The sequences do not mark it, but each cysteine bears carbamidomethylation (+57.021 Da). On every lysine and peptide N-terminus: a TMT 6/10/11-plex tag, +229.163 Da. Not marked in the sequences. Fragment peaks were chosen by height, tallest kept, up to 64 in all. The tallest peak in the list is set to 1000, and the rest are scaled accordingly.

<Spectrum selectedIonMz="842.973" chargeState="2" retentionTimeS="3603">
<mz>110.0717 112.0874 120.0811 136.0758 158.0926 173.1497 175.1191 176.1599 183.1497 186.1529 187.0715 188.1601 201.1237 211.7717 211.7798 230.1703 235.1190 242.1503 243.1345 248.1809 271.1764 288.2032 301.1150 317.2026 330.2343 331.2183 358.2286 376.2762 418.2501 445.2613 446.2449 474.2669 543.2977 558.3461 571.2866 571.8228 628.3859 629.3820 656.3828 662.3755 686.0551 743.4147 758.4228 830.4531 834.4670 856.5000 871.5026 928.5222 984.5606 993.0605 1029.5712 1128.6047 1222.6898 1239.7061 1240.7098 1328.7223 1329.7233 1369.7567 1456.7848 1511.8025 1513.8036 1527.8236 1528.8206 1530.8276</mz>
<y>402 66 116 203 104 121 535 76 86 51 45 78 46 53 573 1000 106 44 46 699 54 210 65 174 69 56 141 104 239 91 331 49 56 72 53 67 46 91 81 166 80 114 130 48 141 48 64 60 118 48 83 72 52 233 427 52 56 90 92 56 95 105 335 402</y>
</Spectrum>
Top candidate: SEPISLQINGELR
Assignment confidence: 99%
Other contenders: none close
Modified residues: only the fixed ones | Chemical formula: C70[13C]4H126N19[15N]O24 | Share of listed intensity explained: 40% | Cleavages seen: 10 of 12 | Species: Synechococcus elongatus | Order not shown by the fragments: I8-N9, G10-E11
Ion assignments: 175.1191: y1 +R, 288.2032: y2 +L, 474.2669: y4 +GE, 1029.5712: y9, 1239.7061: y11 +PI, 317.2026: b1 +S, 446.2449: b2 +E, 543.2977: b3 +P, 656.3828: b4 +I, 743.4147: b5 +S, 856.5000: b6 +L, 984.5606: b7 +Q, 158.0926: y1-17, 271.1764: y2-17, 571.2866: y5-17, 1222.6898: y11-17, 418.2501: a2, 628.3859: a4, 834.4670: p-17(2+), 301.1150: NGE internal, 112.0874: imm R-17, 230.1703: tag ion

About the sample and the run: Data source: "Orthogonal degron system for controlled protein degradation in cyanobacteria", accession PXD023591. The sample material stems from Synechococcus elongatus PCC 7942 = FACHB-805. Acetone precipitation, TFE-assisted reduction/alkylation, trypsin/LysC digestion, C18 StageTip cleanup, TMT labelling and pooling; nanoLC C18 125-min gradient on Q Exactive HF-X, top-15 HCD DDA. Digest: trypsin.